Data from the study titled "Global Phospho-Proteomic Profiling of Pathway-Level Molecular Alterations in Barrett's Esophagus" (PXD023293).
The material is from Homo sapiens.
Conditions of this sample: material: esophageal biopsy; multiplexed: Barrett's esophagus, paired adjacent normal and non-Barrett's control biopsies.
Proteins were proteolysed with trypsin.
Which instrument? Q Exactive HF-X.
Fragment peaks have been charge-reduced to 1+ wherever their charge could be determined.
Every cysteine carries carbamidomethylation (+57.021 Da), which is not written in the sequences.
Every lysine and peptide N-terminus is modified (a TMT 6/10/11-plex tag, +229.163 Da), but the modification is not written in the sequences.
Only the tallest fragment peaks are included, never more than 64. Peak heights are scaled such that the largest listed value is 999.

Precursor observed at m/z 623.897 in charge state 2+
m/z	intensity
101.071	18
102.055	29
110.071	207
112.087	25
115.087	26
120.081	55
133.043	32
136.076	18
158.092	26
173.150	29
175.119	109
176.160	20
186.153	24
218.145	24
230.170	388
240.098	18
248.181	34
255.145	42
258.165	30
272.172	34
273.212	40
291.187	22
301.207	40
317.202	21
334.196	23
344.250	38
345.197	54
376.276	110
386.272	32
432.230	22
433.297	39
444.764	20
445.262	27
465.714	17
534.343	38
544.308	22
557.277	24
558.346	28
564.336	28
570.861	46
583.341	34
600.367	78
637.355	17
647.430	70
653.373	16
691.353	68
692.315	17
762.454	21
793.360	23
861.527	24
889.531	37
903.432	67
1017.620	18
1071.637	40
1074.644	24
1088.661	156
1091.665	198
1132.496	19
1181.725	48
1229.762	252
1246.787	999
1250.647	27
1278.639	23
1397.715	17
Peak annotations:
376.28 y1
433.30 y2
534.34 y3
647.43 y4
762.45 y5
861.53 y6
386.27 b1
600.37 b3
583.34 b3-NH3
1246.79 precursor
112.09 immonium R-NH3
230.17 whole tag
Possible identities: {"RVDLTGK": "very likely"}
Mods: only the fixed ones
Molecular formula: C49[13C]8H101N13[15N]2O15
Calculated monoisotopic mass: 1245.7811 Da
Residues whose order the peaks leave open: none